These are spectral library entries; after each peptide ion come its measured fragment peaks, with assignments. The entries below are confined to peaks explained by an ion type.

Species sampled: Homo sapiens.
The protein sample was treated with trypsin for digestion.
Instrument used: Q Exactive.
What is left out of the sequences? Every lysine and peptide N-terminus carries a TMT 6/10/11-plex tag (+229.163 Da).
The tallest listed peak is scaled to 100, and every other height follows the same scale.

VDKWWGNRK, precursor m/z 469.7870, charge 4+
159.092 35 immonium W
230.171 100 intact tag
376.277 18 y1
401.267 37 b3++
444.267 26 b2
465.527 10 p-NH3++++
478.293 40 y7+++
494.308 51 b4++
538.308 9 y6++
P(correct): 98%